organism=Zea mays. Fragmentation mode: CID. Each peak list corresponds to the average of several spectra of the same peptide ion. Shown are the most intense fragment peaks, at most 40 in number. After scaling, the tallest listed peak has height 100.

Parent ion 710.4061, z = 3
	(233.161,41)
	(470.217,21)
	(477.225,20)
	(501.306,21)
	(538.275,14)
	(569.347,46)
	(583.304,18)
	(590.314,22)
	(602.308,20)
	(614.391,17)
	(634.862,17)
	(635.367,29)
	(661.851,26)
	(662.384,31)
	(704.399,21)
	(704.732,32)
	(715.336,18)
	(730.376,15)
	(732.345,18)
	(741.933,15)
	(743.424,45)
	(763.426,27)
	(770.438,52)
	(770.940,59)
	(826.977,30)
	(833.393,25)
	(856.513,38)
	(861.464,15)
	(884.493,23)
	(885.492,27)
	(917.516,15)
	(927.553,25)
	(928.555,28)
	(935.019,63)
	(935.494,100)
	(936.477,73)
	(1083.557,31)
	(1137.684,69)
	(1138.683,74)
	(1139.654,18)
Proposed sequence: FLTDLGTLMPLAIELTRPK
Posterior probability: 99%
Other possibilities: none
Modifications: none; Theoretical neutral mass: 2128.1966 Da; Cleavages seen: 12 of 18; Stretches of unproven order: F1-L2, T7-L8, P10-L11, T16-K19
Identified fragments:
233.16,a2
477.23,b4
501.31,y4
569.35,y10 2+
590.31,b5
614.39,y5
634.86,y11 2+
704.40,p-H2O 3+
704.73,p-NH3 3+
730.38,b7-H2O
741.93,y13 2+
743.42,y6
770.44,y14 2+
770.94,y14 2+ iso1
826.98,y15 2+
856.51,y7
861.46,b8
884.49,y16 2+
927.55,y8
928.56,y8 iso1
935.02,y17 2+
1137.68,y10
1138.68,y10 iso1